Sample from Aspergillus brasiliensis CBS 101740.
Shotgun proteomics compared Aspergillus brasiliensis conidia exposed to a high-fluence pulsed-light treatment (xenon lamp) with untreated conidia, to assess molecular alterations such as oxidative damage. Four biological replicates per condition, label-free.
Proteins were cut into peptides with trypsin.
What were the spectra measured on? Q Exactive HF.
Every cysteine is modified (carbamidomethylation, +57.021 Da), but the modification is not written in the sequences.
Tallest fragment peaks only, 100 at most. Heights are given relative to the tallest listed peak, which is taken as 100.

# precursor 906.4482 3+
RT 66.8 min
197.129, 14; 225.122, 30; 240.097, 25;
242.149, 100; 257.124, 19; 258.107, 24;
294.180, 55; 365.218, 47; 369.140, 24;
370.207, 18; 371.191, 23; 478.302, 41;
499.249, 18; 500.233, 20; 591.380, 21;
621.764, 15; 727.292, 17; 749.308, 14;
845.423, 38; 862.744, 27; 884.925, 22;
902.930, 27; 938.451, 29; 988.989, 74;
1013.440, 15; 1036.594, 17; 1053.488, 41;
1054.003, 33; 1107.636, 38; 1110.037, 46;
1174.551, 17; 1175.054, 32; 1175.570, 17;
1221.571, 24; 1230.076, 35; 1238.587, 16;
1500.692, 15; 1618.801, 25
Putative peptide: IQQELETADAGSDHDASTSGLLLAFK, probability 99%
Cleavages seen: 15 of 25
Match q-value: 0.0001
Precursor neutral mass: 2716.323 Da
Stretches of unproven order: I1-Q2, G11-D15, S17-L21, F25-K26
Annotated peaks: 294.180 y2, 365.218 y3, 478.302 y4, 591.380 y5, 1036.594 y10, 1107.636 y11, 1618.801 y16, 845.423 y17²⁺, 902.930 y18²⁺, 938.451 y19²⁺, 988.989 y20²⁺, 1053.488 y21²⁺, 1110.037 y22²⁺, 1174.551 y23²⁺, 1238.587 y24²⁺, 242.149 b2, 370.207 b3, 499.249 b4, 1230.076 y24-NH3²⁺, 225.122 b2-NH3, 240.097 internal QE-H2O, 257.124 internal QQ, 258.107 internal QE, 371.191 internal QEL, 500.233 internal QELE, 1175.054 y23²⁺ iso1